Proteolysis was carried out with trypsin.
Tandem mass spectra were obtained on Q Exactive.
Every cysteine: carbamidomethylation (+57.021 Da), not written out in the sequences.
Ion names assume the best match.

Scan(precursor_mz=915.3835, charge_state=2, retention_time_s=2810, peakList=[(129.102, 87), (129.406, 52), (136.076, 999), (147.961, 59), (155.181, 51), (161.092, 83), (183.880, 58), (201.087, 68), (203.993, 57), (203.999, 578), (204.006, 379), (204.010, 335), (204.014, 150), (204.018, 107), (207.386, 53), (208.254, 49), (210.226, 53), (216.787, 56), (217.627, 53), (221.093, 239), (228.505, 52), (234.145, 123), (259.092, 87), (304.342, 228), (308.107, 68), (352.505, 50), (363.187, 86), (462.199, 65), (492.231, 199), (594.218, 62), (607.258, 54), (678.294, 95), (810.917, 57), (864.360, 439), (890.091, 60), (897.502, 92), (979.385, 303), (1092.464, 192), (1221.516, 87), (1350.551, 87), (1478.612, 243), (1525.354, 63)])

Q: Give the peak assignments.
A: y2 234.145, y3 363.187, y4 492.231, y5 607.258, y6 678.294, y8 864.360, y9 979.385, y10 1092.464, y11 1221.516, y12 1350.551, y14 1478.612, y1-H2O 129.102, b5-H2O 462.199, a2 161.092, internal AE 201.087, internal YG 221.093, internal EE 259.092, imm Y 136.076

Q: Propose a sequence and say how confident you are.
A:
1) STYGAEELDGEADEESK | almost certain, 99%

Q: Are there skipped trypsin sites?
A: No missed cleavages.

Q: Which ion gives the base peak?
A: The ion at m/z 136.076 is imm Y, corresponding to the immonium ion of tyrosine.

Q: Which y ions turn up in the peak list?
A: y2, y3, y4, y5, y6, y8, y9, y10, y11, y12 and y14.

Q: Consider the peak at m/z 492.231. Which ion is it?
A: m/z 492.231 is due to y4, that is, the last 4 residues (EESK), charge 1+.